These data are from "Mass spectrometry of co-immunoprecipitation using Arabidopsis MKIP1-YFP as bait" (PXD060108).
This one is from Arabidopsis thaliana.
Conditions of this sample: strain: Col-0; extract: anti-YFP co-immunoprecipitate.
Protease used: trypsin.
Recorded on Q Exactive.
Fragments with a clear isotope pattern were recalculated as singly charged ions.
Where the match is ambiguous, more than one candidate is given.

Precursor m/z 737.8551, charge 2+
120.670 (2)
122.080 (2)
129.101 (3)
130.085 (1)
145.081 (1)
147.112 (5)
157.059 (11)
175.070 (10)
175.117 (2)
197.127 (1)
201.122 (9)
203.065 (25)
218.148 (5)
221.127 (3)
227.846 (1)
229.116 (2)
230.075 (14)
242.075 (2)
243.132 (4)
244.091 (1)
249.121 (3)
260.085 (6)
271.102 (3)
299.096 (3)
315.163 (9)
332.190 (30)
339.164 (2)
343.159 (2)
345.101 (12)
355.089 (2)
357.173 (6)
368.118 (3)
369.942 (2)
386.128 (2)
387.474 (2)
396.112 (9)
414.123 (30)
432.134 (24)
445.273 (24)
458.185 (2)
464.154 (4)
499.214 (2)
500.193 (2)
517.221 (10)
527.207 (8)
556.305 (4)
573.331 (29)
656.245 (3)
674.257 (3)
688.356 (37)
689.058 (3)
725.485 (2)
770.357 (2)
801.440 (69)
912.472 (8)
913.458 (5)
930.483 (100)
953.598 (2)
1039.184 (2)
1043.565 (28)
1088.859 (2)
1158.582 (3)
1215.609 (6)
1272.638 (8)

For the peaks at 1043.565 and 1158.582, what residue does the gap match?
The match is aspartate (D): gap 115.017, residue mass 115.027.

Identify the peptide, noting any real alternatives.
SDGGDIELDQLNAK [confident]

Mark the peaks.
129.101: y1-H2O | 130.085: y1-NH3 | 147.112: y1 | 175.070: a2 | 201.122: y2-NH3 | 203.065: b2 | 218.148: y2 | 229.116: int DI | 230.075: int DGG | 242.075: b3-H2O | 243.132: int IE | 244.091: int DQ | 260.085: b3 | 299.096: b4-H2O | 315.163: y3-NH3 | 332.190: y3 | 343.159: int GGDI | 345.101: int DGGD | 357.173: int LDQ | 414.123: b5-H2O | 432.134: b5 | 445.273: y4 | 527.207: b6-H2O | 556.305: y5-NH3 | 573.331: y5 | 656.245: b7-H2O | 674.257: b7 | 688.356: y6 | 801.440: y7 | 912.472: y8-H2O | 913.458: y8-NH3 | 930.483: y8 | 1043.565: y9 | 1158.582: y10 | 1215.609: y11 | 1272.638: y12